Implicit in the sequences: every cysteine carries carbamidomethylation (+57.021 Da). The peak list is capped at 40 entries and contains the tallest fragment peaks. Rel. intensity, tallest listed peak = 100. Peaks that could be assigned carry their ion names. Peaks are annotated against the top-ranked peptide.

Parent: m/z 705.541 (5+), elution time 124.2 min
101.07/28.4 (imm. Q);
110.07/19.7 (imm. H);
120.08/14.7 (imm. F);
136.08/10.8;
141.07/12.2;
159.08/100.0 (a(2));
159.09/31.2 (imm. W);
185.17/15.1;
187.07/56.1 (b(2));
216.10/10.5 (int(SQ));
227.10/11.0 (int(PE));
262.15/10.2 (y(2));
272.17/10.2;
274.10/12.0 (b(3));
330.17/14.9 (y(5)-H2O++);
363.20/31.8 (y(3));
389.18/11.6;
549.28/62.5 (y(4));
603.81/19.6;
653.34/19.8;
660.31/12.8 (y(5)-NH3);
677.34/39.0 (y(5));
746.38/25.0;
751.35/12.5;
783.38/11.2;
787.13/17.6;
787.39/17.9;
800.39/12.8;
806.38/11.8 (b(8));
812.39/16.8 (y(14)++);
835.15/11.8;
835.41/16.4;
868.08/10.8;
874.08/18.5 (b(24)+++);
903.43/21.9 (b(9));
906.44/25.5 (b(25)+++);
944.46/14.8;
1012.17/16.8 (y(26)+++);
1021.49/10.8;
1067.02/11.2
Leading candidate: DASSQGFLPHFQHFATQAIHVGQDPEQWTSR picked at isotope +1
Confidence: fairly confident, 85%
Next best: -
Monoisotopic mass: 3521.6501 Da | Explained intensity: 68% | Bond coverage: 12 of 30 | Protein: Cystathionine gamma-lyase (CTH, P32929) | Protein positions: 5-35 | Taxon: Homo sapiens | Observed mass: 3522.669 Da (M+1 peak) | Order not fixed by the main ion series: D1-A2, S4-Q5, G6-L8, H10-Q17, A18-D24, S30-R31

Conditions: The sample analysed here came from Homo sapiens. Sample conditions: strain: U2OS; material: cells; method: Q Exactive HF. Proteins were digested with trypsin. Peptides were fragmented with HCD.